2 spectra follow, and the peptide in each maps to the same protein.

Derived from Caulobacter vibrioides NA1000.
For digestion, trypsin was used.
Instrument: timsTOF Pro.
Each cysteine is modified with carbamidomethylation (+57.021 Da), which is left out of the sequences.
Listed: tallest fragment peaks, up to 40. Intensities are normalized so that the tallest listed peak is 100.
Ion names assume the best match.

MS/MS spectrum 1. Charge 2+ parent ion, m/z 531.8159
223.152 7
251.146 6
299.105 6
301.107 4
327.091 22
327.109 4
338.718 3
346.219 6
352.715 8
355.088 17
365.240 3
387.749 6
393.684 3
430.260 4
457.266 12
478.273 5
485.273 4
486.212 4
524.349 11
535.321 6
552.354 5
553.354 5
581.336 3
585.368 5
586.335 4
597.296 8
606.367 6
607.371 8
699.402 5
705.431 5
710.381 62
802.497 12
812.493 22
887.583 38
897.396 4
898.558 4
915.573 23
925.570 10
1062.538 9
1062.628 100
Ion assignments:
y4: 457.266
y5: 585.368
y6: 699.402
y7: 812.493
y8: 925.570
b2: 251.146
b4: 478.273
b5: 606.367
b7: 802.497
b8: 915.573
b3-H2O: 346.219
b8-NH3: 898.558
a2: 223.152
a8: 887.583
parent: 1062.628
Peptide: HLINKPVIE
Reliability: 0.99
Other possibilities: none in contention

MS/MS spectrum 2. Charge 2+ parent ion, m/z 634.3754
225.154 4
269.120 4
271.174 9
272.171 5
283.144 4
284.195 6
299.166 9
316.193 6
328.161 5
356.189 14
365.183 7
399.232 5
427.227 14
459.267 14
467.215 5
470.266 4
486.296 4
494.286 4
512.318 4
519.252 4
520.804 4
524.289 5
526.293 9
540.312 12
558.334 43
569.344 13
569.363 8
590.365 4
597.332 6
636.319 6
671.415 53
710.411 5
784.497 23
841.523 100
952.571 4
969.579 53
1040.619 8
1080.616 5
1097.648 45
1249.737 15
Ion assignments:
y4: 459.267
y5: 558.334
y6: 671.415
y7: 784.497
y8: 841.523
y9: 969.579
y10: 1040.619
y10²⁺: 520.804
y11: 1097.648
b4: 299.166
b5: 427.227
b7: 597.332
b8: 710.411
y9-NH3: 952.571
y11-NH3: 1080.616
b6-NH3: 467.215
a4: 271.174
a5: 399.232
GLI internal: 284.195
VGAQ internal: 356.189
Peptide: AVGAQGLIVNVAR
Reliability: 0.99
Other possibilities: none in contention

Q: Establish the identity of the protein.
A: Gluconate 2-dehydrogenase (CCNA_02230, A0A0H3C9W1).

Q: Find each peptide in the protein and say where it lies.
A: HLINKPVIE (216-224), AVGAQGLIVNVAR (225-237).

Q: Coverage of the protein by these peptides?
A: A total of 22 of 319 residues (7%).